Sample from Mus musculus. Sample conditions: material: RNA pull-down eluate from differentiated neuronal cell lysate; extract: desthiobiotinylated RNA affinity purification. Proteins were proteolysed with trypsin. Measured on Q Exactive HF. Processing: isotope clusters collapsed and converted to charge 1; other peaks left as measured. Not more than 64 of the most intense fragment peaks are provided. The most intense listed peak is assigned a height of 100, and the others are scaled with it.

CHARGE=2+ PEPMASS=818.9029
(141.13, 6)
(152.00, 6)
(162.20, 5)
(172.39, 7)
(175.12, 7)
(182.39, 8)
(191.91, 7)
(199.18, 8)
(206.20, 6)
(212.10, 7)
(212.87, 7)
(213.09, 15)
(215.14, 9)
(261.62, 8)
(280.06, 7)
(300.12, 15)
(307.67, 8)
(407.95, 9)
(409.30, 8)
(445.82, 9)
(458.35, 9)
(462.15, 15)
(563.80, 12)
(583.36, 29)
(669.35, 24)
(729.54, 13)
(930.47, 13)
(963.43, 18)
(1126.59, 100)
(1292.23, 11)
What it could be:
1. SPDPNPVMTDTPIPR (prob. 0.90)
Modified residues: none
Molecular formula: C70H113N19O24S
Calculated mass: 1635.7927 Da
Error: -0.9 ppm
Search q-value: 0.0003
Precursor neutral mass: 1635.791 Da
Order not fixed by the main ion series: S1-D3, P4-N5, P6-V7, M8-D10, T11-P14
Peak identities:
y1+ 175.12
internal-PN 212.10
internal-PD 213.09
b3+ 300.12
y10++ 563.80
y5+ 583.36
y12++ 669.35
y8+ 930.47
y10+ 1126.59